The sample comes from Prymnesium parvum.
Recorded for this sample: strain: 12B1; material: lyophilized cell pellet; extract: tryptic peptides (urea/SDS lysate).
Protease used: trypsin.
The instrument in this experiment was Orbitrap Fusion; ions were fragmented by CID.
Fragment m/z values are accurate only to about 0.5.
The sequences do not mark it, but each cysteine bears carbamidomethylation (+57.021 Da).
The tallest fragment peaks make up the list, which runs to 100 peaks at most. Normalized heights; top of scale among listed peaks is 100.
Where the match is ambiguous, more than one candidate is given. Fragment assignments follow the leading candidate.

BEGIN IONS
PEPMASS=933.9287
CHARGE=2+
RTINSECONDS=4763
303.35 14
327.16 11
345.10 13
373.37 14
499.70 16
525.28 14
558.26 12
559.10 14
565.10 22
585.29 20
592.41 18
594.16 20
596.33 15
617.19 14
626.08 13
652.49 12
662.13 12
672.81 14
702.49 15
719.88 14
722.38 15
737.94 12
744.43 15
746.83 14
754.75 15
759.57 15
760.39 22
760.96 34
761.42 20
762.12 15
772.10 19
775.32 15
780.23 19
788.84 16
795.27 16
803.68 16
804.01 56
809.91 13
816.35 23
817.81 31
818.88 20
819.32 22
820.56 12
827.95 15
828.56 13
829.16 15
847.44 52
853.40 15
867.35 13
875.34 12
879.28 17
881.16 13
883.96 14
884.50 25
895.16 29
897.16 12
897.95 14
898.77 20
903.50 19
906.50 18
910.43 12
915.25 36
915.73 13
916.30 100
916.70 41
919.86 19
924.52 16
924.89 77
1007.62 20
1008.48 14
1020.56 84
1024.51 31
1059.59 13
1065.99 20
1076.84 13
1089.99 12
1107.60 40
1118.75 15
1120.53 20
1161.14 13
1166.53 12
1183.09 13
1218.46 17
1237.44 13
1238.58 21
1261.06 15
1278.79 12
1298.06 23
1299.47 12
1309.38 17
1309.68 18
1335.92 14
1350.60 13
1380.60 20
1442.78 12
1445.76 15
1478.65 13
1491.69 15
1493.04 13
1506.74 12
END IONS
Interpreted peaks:
558.26	b5
760.39	b7
804.01	y15++
847.44	b8
924.89	parent-H2O++
1020.56	y9
1059.59	b10
1107.60	y10
1238.58	y11
1309.68	y12
1380.60	y13
1478.65	b14
1491.69	y14-H2O
Sequence: FLPEAAMSPDGM[+15.9949]NTLEK - firm, 99%
Molecular formula: C80H127N19O28S2 | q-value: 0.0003 | Source protein: Glucose-methanol-choline oxidoreductase N-terminal domain-containing protein (AB1Y20_016474, A0AB34IGA6) | Residues: 414-430 | Measured neutral mass: 1865.843 Da